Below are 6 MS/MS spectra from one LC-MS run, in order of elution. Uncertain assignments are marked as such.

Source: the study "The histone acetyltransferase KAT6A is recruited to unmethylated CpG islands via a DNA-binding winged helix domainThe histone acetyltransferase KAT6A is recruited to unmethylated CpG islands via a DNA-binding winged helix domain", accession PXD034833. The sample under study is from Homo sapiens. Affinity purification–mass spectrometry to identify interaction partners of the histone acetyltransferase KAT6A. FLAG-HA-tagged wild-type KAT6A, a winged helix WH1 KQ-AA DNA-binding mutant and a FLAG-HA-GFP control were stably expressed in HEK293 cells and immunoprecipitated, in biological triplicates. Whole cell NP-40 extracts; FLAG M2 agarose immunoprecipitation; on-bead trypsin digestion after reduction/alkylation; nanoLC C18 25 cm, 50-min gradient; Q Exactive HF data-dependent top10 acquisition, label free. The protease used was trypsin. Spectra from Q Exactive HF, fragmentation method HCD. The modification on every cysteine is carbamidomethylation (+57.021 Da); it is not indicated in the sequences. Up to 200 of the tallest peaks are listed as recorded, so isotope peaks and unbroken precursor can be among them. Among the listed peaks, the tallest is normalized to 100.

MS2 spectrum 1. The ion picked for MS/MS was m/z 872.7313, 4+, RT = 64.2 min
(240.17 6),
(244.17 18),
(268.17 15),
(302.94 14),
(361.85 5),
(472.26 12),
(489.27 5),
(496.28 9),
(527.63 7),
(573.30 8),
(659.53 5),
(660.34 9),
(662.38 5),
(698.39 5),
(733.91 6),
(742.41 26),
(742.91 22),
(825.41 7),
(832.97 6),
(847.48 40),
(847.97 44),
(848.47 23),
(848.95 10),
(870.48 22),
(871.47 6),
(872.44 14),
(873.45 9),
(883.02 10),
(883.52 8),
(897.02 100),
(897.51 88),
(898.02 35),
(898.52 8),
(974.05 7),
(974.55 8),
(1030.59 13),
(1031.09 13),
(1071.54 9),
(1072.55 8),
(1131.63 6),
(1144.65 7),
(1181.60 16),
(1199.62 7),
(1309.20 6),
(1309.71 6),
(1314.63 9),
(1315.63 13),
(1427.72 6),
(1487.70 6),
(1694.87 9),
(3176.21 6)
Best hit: KGPKRPQQPNPPSAPLVPGLLDQSNPLSTPMPK picked at isotope +1, probability 0.90
Chemical formula: C155H256N44O45S
Calculated mass: 3485.8817 Da
Matched peaks:
y2 244.17
internal PGL 268.17
y4 472.26
internal PGLLD 496.28
b15+++ 527.63
y5 573.30
y6 660.34
b13-NH3++ 698.39
b14-NH3++ 733.91
b14++ 742.41
b14++ M+1 742.91
b16++ 847.48
y8 870.48
b17++ 897.02
b17++ M+1 897.51
b17++ M+2 898.02
b17++ M+3 898.52
b19++ 974.05
b19++ M+1 974.55
b20++ 1030.59
b20++ M+1 1031.09
y10 1071.54
y10 M+1 1072.55
b10 1131.63
b22++ 1144.65
y11-H2O 1181.60
y11 1199.62
b25++ 1309.20
y12 1314.63
y12 M+1 1315.63
y13 1427.72
y16 1694.87

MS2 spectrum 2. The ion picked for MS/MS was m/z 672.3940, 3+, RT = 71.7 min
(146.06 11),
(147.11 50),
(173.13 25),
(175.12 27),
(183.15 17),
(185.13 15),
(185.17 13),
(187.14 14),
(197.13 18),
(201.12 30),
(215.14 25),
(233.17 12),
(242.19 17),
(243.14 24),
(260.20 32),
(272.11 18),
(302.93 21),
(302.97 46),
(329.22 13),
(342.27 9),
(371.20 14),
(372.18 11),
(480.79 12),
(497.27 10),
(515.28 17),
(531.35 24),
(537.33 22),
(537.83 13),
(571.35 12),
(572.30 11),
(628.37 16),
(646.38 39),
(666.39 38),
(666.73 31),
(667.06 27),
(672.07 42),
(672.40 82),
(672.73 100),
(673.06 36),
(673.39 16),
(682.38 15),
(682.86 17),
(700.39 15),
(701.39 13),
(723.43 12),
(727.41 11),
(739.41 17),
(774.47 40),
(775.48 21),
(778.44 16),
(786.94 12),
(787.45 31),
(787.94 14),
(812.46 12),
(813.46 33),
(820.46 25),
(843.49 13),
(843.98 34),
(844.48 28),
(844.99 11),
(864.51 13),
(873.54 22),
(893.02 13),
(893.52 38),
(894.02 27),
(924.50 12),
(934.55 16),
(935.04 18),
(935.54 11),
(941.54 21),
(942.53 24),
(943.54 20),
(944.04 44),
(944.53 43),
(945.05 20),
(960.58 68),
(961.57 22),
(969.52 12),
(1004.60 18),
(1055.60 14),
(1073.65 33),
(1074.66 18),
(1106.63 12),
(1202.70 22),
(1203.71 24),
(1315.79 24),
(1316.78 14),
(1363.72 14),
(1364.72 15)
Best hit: KTVLEQ[+0.9840]LELSVKDGTILK, probability 0.98
Chemical formula: C90H159N21O30
Calculated mass: 2014.1562 Da
Precursor error: +2.0 ppm
Matched peaks:
y1 147.11
internal TV-CO 173.13
y3++ 187.14
internal TI-H2O 197.13
internal TV 201.12
internal TI 215.14
y2-H2O 242.19
internal LE 243.14
y2 260.20
b3 329.22
internal LEQ[+0.9840] 372.18
y9++ 480.79
y5 531.35
y10++ 537.33
y10++ M+1 537.83
b5 571.35
y6-H2O 628.37
y6 646.38
prec-H2O+++ 666.39
prec-H2O+++ M+1 666.73
prec-H2O+++ M+2 667.06
prec+++ 672.40
prec+++ M+1 672.73
prec+++ M+2 673.06
b6-H2O 682.38
b6 700.39
b6 M+1 701.39
y7 774.47
y7 M+1 775.48
y14-H2O++ 778.44
y14++ 787.45
y15++ 843.98
y8 873.54
y16++ 893.52
y16++ M+1 894.02
b8-H2O 924.50
b17++ 935.04
b17++ M+1 935.54
b8 942.53
y17++ 944.04
y9 960.58
b9 1055.60
y10 1073.65
y11 1202.70
y11 M+1 1203.71
y12 1315.79

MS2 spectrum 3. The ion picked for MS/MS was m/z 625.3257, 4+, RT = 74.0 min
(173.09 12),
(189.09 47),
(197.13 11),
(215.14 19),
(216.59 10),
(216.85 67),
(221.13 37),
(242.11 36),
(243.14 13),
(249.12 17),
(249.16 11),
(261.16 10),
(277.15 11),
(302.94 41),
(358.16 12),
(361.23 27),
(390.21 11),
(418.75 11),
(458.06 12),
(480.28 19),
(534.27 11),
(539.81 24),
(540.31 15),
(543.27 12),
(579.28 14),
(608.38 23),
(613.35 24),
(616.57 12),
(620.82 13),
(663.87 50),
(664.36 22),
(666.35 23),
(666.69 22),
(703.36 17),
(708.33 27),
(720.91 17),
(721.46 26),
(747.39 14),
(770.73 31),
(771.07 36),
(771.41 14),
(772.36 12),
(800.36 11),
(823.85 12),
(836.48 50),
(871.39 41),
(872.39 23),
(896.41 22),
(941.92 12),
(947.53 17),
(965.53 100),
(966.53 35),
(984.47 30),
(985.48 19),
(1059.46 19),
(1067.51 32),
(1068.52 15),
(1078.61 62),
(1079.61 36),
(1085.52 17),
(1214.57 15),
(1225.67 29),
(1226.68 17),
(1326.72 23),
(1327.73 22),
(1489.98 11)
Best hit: STALEHQEYITFLEDLKSFVK, probability 0.99
Chemical formula: C115H176N26O36
Calculated mass: 2497.2741 Da
Precursor error: -0.1 ppm
Matched peaks:
internal TA 173.09
b2 189.09
y3++ 197.13
internal IT 215.14
internal TF-CO 221.13
b3-H2O 242.11
internal TF 249.12
internal YI-CO 249.16
internal FL 261.16
internal YI 277.15
internal LED 358.16
y6++ 361.23
y7++ 418.75
y4 480.28
y9++ 539.81
y9++ M+1 540.31
y5 608.38
y10++ 613.35
prec-H2O++++ 620.82
y11++ 663.87
y16+++ 666.35
y16+++ M+1 666.69
y6 721.46
y19+++ 770.73
y7 836.48
b8 896.41
y8-H2O 947.53
y8 965.53
y8 M+1 966.53
b9 1059.46
y9 1078.61
y9 M+1 1079.61
y10 1225.67
y10 M+1 1226.68
y11 1326.72
y11 M+1 1327.73

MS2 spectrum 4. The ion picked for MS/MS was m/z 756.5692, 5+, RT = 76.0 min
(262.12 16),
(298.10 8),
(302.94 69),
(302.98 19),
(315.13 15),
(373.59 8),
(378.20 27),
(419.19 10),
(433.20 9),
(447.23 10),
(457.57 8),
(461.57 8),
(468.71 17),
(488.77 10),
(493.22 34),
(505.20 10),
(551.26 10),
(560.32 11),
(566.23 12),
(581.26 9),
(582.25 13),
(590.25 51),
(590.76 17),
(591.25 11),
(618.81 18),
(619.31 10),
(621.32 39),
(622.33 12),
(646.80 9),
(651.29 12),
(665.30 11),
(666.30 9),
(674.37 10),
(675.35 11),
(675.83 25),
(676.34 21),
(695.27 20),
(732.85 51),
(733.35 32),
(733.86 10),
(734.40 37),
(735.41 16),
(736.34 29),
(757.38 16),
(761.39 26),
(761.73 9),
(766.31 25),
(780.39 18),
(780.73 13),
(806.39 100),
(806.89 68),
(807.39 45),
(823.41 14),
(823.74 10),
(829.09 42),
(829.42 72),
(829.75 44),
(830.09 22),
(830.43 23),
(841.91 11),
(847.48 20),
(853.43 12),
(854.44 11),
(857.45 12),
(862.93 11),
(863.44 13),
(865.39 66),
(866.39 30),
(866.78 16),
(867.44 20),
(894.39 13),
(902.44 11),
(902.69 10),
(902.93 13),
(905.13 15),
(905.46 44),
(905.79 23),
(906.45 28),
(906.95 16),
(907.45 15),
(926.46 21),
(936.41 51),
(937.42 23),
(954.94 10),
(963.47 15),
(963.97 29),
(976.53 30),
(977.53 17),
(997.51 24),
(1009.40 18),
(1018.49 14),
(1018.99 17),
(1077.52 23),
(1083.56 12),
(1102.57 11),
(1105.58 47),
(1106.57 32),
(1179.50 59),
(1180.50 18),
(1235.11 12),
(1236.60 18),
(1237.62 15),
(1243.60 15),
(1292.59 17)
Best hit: AVDQHNAEAQDIFGKNLN[+0.9840]SLFNNMEELIKDGSSK picked at isotope +1, probability 0.40; AVDQHNAEAQDIFGKNLNSLFNNMEELIKDGSSK picked at isotope +2, probability 0.35; AVDQHNAEAQDIFGKN[+0.9840]LNSLFNNMEELIKDGSSK picked at isotope +1, probability 0.15
Matched peaks (best match):
internal FN 262.12
internal NAE 315.13
y4 378.20
b8++ 433.20
internal FGKN 447.23
b9++ 468.71
y9++ 488.77
y5 493.22
b5 551.26
b11-H2O++ 581.26
b11++ 590.25
b11++ M+1 590.76
y11++ 618.81
y11++ M+1 619.31
y6 621.32
y6 M+1 622.33
b12++ 646.80
b6 665.30
b6 M+1 666.30
y12++ 675.83
y13++ 732.85
y13++ M+1 733.35
y13++ M+2 733.86
y7 734.40
y7 M+1 735.41
b7 736.34
y20+++ 761.39
y20+++ M+1 761.73
y21+++ 780.39
y21+++ M+1 780.73
y14++ 806.39
y14++ M+1 806.89
y14++ M+2 807.39
y22+++ 829.42
y22+++ M+1 829.75
y22+++ M+2 830.09
y22+++ M+3 830.43
y8 847.48
y15++ 862.93
y15++ M+1 863.44
b8 865.39
b8 M+1 866.39
y24+++ 905.46
y24+++ M+1 905.79
b17++ 926.46
b9 936.41
b9 M+1 937.42
y17-H2O++ 954.94
y17++ 963.97
y9 976.53
y9 M+1 977.53
b19-H2O++ 1018.49
b19-H2O++ M+1 1018.99
y19++ 1077.52
y10 1105.58
b11 1179.50
b11 M+1 1180.50
y22-NH3++ 1235.11
y11 1236.60
y22++ 1243.60
b12 1292.59

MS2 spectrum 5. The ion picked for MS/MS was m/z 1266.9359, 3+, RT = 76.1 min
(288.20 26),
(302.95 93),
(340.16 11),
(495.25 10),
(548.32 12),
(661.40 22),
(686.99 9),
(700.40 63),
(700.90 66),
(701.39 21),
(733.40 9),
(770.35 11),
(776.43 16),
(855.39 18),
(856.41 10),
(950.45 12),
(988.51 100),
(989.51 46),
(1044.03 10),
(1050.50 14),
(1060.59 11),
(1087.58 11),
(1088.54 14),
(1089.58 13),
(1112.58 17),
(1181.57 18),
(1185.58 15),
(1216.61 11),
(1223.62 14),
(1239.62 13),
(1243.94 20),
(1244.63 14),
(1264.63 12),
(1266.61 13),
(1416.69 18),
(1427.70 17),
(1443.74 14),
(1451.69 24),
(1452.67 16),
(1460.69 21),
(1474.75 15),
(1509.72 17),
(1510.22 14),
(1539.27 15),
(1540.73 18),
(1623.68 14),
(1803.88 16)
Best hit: SMSMNDLVQSMVLAGQWTGSTENLEVPDDISTGKR picked at isotope +2, probability 0.45; SMSMNDLVQSMVLAGQ[+0.9840]WTGSTENLEVPDDISTGKR picked at isotope +1, probability 0.10
Matched peaks (best match):
y5 548.32
y6 661.40
y7 776.43
y9 988.51
y9 M+1 989.51
y10 1087.58
y11 1216.61
y13 1443.74
y27-NH3++ 1451.69
y28++ 1509.72
y28++ M+1 1510.22

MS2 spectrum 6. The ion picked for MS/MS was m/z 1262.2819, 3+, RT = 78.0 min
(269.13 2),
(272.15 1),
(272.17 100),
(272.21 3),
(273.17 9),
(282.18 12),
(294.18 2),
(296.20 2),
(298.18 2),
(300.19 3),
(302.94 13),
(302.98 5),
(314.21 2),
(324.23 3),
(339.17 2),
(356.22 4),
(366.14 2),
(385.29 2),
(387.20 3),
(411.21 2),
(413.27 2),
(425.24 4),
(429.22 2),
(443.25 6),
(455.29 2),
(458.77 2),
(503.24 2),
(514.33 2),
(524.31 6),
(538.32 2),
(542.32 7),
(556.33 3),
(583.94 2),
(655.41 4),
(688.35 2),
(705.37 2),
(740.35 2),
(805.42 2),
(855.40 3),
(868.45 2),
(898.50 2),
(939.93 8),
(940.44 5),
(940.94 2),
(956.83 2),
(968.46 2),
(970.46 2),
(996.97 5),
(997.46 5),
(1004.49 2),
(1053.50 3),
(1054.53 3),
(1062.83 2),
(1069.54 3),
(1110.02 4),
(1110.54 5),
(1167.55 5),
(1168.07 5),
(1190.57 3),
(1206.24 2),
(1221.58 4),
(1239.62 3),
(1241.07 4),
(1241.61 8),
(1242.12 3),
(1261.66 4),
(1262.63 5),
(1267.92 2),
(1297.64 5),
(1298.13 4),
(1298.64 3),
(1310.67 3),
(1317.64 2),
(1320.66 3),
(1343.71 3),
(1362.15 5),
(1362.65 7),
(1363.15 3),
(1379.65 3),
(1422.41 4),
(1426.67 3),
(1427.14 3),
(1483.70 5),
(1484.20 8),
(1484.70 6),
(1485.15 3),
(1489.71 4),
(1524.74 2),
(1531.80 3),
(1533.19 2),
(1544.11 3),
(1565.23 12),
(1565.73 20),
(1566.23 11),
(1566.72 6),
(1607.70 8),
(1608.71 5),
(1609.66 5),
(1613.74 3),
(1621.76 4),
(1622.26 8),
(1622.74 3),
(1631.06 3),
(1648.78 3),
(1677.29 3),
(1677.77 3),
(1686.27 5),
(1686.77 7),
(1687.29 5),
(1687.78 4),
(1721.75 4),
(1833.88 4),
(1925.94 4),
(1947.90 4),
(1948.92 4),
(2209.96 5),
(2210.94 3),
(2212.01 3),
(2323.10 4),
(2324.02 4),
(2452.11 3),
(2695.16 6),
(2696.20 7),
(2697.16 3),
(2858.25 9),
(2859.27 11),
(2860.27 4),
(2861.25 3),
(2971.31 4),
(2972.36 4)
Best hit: VSLLEIYNEELFDLLNPSSDVSERLQMFDDPR picked at isotope +1, probability 0.98
Chemical formula: C167H259N41O57S
Calculated mass: 3782.8349 Da
Matched peaks:
y2 272.17
y2 M+1 273.17
b3-H2O 282.18
internal SLL-H2O 296.20
b3 300.19
internal SLL 314.21
internal LLE 356.22
y3 387.20
b4 413.27
internal SLLE 443.25
a5 514.33
b5-H2O 524.31
b5 542.32
b6 655.41
y16++ 939.93
y16++ M+1 940.44
y16++ M+2 940.94
y17++ 996.97
y18++ 1053.50
y19++ 1110.02
y20++ 1167.55
b10 1190.57
y21++ 1241.07
y22++ 1297.64
y22++ M+1 1298.13
y22++ M+2 1298.64
y23++ 1362.15
y23++ M+1 1362.65
y23++ M+2 1363.15
y24++ 1426.67
y25++ 1483.70
y25++ M+1 1484.20
y25++ M+2 1484.70
y26++ 1565.23
y26++ M+1 1565.73
y26++ M+2 1566.23
y26++ M+3 1566.72
y27++ 1621.76
y27++ M+1 1622.26
y28-H2O++ 1677.29
y28++ 1686.27
y28++ M+1 1686.77
y31-H2O++ 1833.88